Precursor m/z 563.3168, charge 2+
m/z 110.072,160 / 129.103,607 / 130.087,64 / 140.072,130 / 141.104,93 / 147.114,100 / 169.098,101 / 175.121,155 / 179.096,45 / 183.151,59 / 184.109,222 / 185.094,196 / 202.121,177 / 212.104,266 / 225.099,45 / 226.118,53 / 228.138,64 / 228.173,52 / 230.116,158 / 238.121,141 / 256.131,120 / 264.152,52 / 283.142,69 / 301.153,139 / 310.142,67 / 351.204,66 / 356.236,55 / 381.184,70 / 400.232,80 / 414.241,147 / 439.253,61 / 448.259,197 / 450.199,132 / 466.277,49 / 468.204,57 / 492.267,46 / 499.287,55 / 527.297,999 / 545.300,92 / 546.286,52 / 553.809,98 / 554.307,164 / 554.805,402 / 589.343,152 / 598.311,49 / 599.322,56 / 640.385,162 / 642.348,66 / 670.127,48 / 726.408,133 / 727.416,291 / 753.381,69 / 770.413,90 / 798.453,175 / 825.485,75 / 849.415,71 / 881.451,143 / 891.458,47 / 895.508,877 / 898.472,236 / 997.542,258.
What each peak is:
* 129.10 = y1-H2O
* 130.09 = y1-NH3
* 147.11 = y1
* 228.17 = b2
* 283.14 = y3-H2O
* 301.15 = y3
* 356.24 = b3
* 414.24 = y4
* 466.28 = b4-H2O
* 554.81 = precursor-NH3^2
* 599.32 = b5
* 642.35 = y6
* 753.38 = y7-NH3
* 770.41 = y7
* 825.49 = b7
* 881.45 = y8-NH3
* 898.47 = y8
* 997.54 = y9
Suggested sequence: KVQQDIID[Dehydrated]GK, 0.85
Calculated monoisotopic mass: 1124.6190 Da
Precursor error: +0.1 ppm
Intensity explained: 29%
Organism: Acididesulfobacillus acetoxydans
Neutral mass: 1124.619 Da

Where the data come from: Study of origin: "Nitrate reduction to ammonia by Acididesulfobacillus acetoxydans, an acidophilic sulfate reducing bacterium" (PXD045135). Origin (species): Acididesulfobacillus acetoxydans. Sample details: strain: DSM 29876; material: cells; medium: anoxic basal medium with glycerol and yeast extract; time: mid-exponential phase; treatment: nitrate as electron acceptor (20 mM nitrate). Proteins were cut into peptides with trypsin. Mass spectrometer: Orbitrap Exploris 480. Fragmentation method: HCD.